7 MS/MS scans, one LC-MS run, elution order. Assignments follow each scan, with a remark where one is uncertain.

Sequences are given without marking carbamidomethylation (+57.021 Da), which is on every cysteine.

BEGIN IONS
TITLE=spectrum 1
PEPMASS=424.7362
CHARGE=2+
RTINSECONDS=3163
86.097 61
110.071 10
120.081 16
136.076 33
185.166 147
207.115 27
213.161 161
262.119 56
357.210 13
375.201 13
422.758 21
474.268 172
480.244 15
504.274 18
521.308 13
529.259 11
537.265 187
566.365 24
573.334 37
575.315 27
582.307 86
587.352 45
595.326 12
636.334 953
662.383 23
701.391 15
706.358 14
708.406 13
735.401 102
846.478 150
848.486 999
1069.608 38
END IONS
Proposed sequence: FNIPTTR (60%)
Ions assigned: 86.097 is imm. L/I | 120.081 is imm. F | 262.119 is b2 | 375.201 is b3 | 474.268 is y4 | 587.352 is y5 | 701.391 is y6

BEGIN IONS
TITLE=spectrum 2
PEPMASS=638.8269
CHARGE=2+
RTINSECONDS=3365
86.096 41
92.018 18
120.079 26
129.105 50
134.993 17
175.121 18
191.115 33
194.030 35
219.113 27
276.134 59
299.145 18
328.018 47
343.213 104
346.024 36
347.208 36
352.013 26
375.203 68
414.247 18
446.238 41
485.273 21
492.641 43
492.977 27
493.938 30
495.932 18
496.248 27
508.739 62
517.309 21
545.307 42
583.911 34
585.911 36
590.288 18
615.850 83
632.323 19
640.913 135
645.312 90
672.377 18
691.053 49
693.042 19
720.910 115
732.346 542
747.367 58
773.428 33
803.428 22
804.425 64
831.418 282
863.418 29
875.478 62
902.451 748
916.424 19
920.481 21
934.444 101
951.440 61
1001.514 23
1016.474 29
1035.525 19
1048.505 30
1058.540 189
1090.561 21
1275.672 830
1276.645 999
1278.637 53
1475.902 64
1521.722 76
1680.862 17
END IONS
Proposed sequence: unknown

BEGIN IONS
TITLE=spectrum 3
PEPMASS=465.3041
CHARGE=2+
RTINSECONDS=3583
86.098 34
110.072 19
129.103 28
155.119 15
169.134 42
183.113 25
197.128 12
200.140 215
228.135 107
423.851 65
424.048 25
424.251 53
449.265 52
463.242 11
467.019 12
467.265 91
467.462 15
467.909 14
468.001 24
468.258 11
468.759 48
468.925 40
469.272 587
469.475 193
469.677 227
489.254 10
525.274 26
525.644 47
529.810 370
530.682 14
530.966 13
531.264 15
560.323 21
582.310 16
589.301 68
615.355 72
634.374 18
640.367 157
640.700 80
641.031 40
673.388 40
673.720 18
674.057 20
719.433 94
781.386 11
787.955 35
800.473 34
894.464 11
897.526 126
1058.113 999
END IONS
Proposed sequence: unassigned

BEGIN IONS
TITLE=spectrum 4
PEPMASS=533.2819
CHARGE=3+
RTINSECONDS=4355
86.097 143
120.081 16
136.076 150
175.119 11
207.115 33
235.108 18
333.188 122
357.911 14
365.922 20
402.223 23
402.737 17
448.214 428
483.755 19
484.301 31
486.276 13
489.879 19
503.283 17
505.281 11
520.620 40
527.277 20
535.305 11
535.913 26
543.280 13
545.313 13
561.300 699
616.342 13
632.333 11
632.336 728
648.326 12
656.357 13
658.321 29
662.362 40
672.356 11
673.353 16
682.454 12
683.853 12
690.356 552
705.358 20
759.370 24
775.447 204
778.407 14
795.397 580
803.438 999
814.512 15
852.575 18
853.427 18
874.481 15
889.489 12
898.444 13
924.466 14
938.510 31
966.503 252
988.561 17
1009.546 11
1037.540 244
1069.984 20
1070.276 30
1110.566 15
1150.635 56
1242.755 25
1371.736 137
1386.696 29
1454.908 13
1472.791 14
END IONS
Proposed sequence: LRSEFGIYALDTGR (98%)
Mods: none
Ions assigned: 86.097 is imm. L/I | 120.081 is imm. F | 136.076 is imm. Y | 175.119 is y1 | 235.108 is int(YA) | 333.188 is y3 | 402.223 is b7^2 | 448.214 is y4 | 483.755 is b8^2 | 527.277 is parent-18^3 | 561.300 is y5 | 632.336 is y6 | 662.362 is a6 | 683.853 is b12^2 | 690.356 is b6 | 775.447 is a7 | 795.397 is y7 | 803.438 is b7 | 938.510 is a8 | 966.503 is b8 | 1009.546 is a9 | 1037.540 is b9

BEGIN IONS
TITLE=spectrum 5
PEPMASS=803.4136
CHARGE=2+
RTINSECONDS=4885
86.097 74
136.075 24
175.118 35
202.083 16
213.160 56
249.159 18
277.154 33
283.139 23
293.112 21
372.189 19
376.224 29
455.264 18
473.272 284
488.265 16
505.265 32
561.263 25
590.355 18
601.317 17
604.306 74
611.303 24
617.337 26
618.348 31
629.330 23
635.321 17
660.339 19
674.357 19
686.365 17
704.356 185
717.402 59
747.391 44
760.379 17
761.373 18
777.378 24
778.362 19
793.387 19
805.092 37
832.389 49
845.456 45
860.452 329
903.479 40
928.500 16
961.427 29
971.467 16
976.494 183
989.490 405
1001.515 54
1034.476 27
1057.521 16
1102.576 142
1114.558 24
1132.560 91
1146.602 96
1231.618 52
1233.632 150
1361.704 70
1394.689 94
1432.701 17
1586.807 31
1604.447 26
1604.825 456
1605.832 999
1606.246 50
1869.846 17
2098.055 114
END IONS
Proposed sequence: unknown

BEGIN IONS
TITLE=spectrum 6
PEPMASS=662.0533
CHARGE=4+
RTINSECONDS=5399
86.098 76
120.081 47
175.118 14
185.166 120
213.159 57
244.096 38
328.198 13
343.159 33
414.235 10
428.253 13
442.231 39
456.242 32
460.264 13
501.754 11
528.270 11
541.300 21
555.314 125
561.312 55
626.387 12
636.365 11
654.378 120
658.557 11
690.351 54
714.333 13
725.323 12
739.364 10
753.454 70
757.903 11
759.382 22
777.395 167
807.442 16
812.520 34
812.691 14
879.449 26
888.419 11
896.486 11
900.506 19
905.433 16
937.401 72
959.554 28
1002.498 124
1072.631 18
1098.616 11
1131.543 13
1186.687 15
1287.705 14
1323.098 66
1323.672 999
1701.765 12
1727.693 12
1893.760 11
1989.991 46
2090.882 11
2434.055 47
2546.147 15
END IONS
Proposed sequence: no reliable match

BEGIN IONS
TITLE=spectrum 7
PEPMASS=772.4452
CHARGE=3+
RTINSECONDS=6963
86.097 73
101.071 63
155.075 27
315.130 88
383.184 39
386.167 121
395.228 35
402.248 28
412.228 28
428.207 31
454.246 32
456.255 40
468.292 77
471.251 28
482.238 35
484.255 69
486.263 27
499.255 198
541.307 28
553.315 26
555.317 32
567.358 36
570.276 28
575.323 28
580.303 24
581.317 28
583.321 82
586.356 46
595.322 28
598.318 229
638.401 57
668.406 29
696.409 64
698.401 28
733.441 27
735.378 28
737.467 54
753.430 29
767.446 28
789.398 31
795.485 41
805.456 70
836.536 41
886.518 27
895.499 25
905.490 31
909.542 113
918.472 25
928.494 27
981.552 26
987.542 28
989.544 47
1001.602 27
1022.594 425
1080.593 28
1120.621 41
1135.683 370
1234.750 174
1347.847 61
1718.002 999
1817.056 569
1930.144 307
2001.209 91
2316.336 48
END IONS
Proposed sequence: ADQALVPSWLVLGEVVAVHIAK (99%)
Mods: none
Ions assigned: 86.097 is imm. L/I | 101.071 is imm. Q | 315.130 is b3 | 386.167 is b4 | 468.292 is y4 | 484.255 is int(PSWL) | 499.255 is b5 | 567.358 is y5 | 580.303 is b6-18 | 583.321 is int(PSWLV) | 598.318 is b6 | 638.401 is y6 | 696.409 is int(PSWLVL) | 737.467 is y7 | 836.536 is y8 | 1022.594 is y10 | 1135.683 is y11 | 1234.750 is y12 | 1347.847 is y13 | 1718.002 is y16 | 1817.056 is y17 | 1930.144 is y18 | 2001.209 is y19

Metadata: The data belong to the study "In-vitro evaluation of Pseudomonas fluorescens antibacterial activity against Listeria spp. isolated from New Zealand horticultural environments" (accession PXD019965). This sample is of Pseudomonas fluorescens origin. Sample conditions: material: cells; medium: BHI broth; time: 24 h growth; extract: whole-cell lysate, tryptic digest. Digest: trypsin. The mass spectrometer was TripleTOF 6600.